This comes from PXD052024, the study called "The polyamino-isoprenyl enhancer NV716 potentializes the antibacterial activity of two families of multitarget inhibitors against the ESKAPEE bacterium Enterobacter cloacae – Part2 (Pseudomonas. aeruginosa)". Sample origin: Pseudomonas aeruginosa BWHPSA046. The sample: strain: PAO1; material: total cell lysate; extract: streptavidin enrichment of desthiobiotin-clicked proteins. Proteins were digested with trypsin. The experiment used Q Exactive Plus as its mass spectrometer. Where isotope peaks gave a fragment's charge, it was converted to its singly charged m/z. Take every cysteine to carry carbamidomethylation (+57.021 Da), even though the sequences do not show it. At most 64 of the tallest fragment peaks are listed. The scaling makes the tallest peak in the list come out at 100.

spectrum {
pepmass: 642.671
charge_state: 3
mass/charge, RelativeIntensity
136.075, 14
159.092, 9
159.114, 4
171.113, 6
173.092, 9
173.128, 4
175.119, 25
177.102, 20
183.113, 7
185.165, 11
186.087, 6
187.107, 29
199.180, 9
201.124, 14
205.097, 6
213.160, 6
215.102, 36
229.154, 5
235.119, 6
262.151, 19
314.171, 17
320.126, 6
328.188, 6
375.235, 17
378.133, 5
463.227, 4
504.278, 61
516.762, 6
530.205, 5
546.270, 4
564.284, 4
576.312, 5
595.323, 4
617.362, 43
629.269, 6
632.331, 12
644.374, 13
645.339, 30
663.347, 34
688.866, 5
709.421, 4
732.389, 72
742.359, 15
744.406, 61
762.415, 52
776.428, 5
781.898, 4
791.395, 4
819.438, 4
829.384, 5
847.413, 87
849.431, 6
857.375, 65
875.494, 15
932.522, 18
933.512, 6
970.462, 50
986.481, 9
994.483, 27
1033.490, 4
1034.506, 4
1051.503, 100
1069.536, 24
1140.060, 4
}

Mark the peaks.
159.11 internal SV-CO, 171.11 internal IG, 173.13 internal LS-CO, 175.12 y1, 177.10 internal GF-CO, 183.11 internal LS-H2O, 185.17 internal VI-CO, 187.11 internal SV, 201.12 internal LS, 205.10 internal GF, 213.16 internal VI, 235.12 internal PH, 262.15 y2, 320.13 internal GFD, 375.24 y3, 378.13 internal FDD, 463.23 b4, 504.28 y4, 576.31 b5, 617.36 y5, 632.33 y11^2+, 645.34 b6-H2O, 663.35 b6, 732.39 y6, 744.41 b7-H2O, 762.42 b7, 847.41 y7, 875.49 b8, 932.52 b9, 994.48 y8, 1033.49 y9-H2O, 1051.50 y9

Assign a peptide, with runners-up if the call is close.
VPHELSVIGFDDIELSR
How sure: high, 99%